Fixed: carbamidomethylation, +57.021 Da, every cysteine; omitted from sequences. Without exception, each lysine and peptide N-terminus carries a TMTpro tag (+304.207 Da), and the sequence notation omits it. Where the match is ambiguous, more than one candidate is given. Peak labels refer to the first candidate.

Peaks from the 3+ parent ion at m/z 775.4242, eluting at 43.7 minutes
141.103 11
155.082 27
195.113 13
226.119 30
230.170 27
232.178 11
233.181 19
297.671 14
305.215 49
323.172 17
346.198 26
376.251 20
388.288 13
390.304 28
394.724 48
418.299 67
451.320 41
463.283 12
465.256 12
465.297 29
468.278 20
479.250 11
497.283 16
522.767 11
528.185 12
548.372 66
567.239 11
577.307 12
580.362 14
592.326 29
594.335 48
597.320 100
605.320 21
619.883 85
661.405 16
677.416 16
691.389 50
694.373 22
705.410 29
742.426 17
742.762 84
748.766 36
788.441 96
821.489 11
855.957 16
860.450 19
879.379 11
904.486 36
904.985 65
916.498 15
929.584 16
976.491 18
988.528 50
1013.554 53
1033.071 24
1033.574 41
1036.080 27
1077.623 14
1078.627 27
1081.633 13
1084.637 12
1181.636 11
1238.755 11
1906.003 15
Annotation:
451.320 → y1 +K
580.362 → y2 +E
1238.755 → y5 +PKE
619.883 → y5^2+
376.251 → b1 +A
463.283 → b2 +S
592.326 → b3 +E
705.410 → b4 +L
691.389 → y3-H2O
346.198 → y3-H2O^2+
661.405 → y6-H3PO4^2+
988.528 → b7-H3PO4
677.416 → a4
742.762 → precursor-H3PO4^3+
788.441 → int(PKEE)
305.215 → whole tag
Ranking:
1) ASELAET(ph)PKEEK, firm
Modified residues: phosphorylation on T7
Elemental formula: C80[13C]21H170N17[15N]6O35P
Mass error: +0.6 ppm
Cleavages seen: 7 of 11
Protein: Speckle targeted PIP5K1A-regulated poly(A) polymerase (TUT1, Q9H6E5)
Position in protein: 323-334
Protein's organism: Homo sapiens

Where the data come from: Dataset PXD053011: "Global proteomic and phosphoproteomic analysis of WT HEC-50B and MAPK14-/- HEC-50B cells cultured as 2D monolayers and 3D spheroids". The sample under study is from Homo sapiens. Sample details: strain: HEC-50B; material: cells; time: 12 days culture; extract: phosphopeptides (Fe-NTA enrichment); mixed conditions: wild type and MAPK14 knockout, 2D monolayer and 3D spheroid; fraction: 2. Proteolysis was carried out with trypsin. Instrument = Orbitrap Exploris 480; fragmentation = HCD.